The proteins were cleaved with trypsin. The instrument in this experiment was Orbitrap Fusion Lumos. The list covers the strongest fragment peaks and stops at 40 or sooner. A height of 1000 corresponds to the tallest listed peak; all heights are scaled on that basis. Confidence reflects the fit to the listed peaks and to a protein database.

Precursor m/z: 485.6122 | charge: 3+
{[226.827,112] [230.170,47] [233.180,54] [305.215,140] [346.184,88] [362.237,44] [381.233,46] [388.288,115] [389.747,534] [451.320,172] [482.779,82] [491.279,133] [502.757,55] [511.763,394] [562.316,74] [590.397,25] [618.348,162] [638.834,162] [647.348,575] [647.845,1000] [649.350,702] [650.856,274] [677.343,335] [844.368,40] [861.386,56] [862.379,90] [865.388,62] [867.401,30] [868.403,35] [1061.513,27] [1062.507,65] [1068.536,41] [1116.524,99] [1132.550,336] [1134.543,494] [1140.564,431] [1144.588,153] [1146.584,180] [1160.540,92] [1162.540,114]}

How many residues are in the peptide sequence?
Its length is 8 residues.

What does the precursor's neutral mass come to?
The calculation (m/z − 1.00728) × 3 returns 1453.815 Da.

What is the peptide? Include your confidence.
- [TMTpro]-GEADNGRK[TMTpro] (confidence 99%)

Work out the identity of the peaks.
305.215	tag ion
362.237	b1
381.233	y4-NH3^2+
389.747	y4^2+
451.320	y1
482.779	y6^2+
491.279	b2
502.757	b7^2+
562.316	b3
590.397	y2-NH3
649.350	a4
677.343	b4

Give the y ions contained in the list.
y1, y4 and y6.